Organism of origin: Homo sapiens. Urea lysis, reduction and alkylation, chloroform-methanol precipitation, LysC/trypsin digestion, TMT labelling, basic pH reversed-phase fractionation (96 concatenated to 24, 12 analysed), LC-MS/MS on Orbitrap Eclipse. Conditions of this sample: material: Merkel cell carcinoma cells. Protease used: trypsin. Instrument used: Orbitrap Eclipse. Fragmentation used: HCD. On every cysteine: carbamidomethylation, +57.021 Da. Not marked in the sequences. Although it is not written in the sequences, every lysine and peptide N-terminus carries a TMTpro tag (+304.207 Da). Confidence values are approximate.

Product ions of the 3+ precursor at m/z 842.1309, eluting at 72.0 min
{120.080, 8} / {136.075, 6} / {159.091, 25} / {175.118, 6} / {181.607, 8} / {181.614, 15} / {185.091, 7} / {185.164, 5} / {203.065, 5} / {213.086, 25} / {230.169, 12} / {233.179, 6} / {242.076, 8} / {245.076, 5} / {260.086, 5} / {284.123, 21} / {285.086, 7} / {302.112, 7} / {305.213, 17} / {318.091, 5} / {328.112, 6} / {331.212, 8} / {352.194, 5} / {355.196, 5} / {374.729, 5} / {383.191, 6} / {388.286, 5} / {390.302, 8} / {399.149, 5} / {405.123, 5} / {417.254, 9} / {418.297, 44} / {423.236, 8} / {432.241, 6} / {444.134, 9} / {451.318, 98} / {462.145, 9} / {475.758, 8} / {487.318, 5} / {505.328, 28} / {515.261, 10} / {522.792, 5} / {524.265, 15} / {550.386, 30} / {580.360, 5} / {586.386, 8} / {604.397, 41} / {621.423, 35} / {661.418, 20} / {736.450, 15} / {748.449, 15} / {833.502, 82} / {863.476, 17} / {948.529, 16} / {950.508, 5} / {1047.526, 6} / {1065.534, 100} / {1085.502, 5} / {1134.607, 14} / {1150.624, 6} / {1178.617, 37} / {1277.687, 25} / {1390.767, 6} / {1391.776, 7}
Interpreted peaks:
159.091 → imm W
185.091 → int. DP-CO
203.065 → int. SD
213.086 → int. DP
242.076 → int. GSD-H2O
260.086 → int. GSD
284.123 → int. PDA
302.112 → int. WD
305.213 → whole tag
318.091 → int. DSD
328.112 → int. DPD
383.191 → int. PDAV
390.302 → a(1)
399.149 → int. DPDA
405.123 → int. SDSD
417.254 → y(5)^2+
418.297 → b(1)
451.318 → y(1)
487.318 → b(2)-H2O
505.328 → b(2)
550.386 → y(2)
586.386 → b(3)-H2O
604.397 → b(3)
621.423 → y(3)
661.418 → b(4)
736.450 → y(4)
748.449 → b(5)
833.502 → y(5)
863.476 → b(6)
948.529 → y(6)
950.508 → b(7)
1047.526 → b(8)-H2O
1065.534 → b(8)
1134.607 → y(7)
1150.624 → a(9)
1178.617 → b(9)
1277.687 → b(10)
1390.767 → b(11)
1391.776 → b(11) iso1
Peptide: ISVGSDSDLVIWDPDAVK, 0.99
PTMs: only the fixed ones
Chemical formula: C101[13C]14H184N22[15N]4O36
Theoretical neutral mass: 2523.3718 Da
Mass error: -0.4 ppm
Matched intensity: 82%
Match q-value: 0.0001
Source protein: Dihydropyrimidinase-related protein 3 (DPYSL3, Q14195)
Species: Homo sapiens
Precursor neutral mass: 2523.371 Da
Stretches of unproven order: none